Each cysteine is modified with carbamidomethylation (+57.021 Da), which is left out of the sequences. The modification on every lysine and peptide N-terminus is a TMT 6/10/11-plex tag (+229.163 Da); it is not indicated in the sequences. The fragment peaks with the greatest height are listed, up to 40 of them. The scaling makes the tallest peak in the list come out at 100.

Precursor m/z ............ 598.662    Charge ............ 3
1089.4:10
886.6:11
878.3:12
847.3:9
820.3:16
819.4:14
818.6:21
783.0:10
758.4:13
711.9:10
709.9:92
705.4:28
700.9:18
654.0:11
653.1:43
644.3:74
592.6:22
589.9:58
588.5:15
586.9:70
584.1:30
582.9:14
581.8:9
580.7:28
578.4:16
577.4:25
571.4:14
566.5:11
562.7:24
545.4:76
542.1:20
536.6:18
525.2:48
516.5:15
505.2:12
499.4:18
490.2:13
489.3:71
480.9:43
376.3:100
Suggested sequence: IM[+15.9949]ENNLESELK 99%
Share of listed intensity explained: 43%
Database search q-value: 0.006
Labelled peaks: 376.3 is y1, 489.3 is y2, 705.4 is y4, 588.5 is y8^2+, 847.3 is b5, 480.9 is b6^2+, 1089.4 is b7, 545.4 is b7^2+, 709.9 is b10^2+, 700.9 is b10-H2O^2+, 653.1 is y9^2+ or b9^2+

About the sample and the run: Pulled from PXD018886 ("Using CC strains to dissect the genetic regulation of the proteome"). Organism: Mus musculus. Conditions of this sample: material: liver; strain: Collaborative Cross inbred strains (mixed); mixed: 10 Collaborative Cross mice of both sexes plus pooled reference channel. Digestion enzyme: trypsin. Run on Orbitrap Fusion Lumos, fragmented with CID. The fragment scans are low resolution (about ±0.5 m/z).